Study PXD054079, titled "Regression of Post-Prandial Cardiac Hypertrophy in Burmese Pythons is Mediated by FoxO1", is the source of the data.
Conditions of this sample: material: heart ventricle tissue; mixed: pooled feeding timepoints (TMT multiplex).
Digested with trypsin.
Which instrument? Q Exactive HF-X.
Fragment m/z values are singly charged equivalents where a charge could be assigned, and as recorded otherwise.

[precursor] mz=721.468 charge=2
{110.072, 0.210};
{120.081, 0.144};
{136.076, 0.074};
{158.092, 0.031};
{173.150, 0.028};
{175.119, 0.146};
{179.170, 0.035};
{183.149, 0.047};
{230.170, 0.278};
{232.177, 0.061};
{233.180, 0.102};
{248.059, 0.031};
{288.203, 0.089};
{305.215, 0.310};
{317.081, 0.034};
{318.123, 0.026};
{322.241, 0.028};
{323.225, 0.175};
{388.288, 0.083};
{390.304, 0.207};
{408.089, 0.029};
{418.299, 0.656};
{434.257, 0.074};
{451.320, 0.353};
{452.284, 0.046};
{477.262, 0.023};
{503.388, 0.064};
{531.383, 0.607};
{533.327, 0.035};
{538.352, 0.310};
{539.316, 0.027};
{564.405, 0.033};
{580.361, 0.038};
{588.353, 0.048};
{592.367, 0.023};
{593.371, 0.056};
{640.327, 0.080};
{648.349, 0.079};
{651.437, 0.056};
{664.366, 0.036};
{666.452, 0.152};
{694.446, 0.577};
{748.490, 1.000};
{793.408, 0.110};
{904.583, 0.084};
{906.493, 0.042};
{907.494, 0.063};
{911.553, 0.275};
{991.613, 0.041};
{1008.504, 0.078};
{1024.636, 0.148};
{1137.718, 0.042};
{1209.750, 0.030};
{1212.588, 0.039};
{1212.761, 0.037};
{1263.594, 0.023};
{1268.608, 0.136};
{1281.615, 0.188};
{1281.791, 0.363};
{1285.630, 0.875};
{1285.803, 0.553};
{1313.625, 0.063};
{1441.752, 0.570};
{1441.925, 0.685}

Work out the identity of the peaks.
451.32 (y(1)); 538.35 (y(2)); 651.44 (y(3)); 748.49 (y(4)); 911.55 (y(5)); 1024.64 (y(6)); 418.30 (b(1)); 531.38 (b(2)); 694.45 (b(3)); 904.58 (b(5)); 991.61 (b(6)); 390.30 (a(1)); 503.39 (a(2)); 666.45 (a(3)); 1441.93 (parent); 136.08 (immonium Y); 305.22 (whole tag)

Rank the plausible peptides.
[TMTpro]-LLYPISK[TMTpro]
Est. probability: 99%
Could also be: n/a

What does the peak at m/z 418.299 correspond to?
m/z 418.299 is due to b(1), that is, the first residue (L), charge 1+.

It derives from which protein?
Phosphatidylinositol 3-kinase regulatory subunit beta (PIK3R2, A0A9F2KUN0), residues 425 to 431.

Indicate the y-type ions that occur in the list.
y1, y2, y3, y4, y5 and y6.